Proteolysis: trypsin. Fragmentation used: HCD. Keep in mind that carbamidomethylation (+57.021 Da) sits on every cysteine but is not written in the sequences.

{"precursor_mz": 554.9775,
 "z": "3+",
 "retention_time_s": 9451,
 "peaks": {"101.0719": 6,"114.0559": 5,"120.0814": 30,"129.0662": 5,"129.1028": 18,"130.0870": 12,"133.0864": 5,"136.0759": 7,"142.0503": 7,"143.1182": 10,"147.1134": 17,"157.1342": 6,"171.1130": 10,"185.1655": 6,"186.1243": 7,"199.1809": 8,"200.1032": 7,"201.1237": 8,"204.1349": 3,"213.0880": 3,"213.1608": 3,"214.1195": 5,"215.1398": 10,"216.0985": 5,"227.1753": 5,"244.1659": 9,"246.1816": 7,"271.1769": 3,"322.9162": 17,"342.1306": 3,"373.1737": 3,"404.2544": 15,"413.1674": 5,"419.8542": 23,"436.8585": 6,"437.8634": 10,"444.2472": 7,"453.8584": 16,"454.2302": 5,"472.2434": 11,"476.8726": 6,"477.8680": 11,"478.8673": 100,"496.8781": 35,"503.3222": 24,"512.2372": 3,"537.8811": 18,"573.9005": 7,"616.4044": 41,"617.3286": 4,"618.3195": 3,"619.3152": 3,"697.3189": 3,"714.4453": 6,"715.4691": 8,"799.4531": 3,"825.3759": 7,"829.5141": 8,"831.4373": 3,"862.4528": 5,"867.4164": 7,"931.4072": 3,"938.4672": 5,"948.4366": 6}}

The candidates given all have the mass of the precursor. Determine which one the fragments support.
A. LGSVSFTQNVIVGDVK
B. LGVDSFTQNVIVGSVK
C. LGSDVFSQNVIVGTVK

Candidate C: LGSDVFSQNVIVGTVK.

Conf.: 99%
Interpreted peaks: 101.0719 -> Imm-Q, 120.0814 -> Imm-F, 129.1028 -> y1-H2O, 130.0870 -> y1-NH3, 143.1182 -> a2, 147.1134 -> y1, 171.1130 -> b2, 246.1816 -> y2, 373.1737 -> b4, 404.2544 -> y4, 444.2472 -> a5, 454.2302 -> b5-H2O, 472.2434 -> b5, 503.3222 -> y5, 616.4044 -> y6, 619.3152 -> b6, 715.4691 -> y7, 829.5141 -> y8, 931.4072 -> b9-NH3, 948.4366 -> b9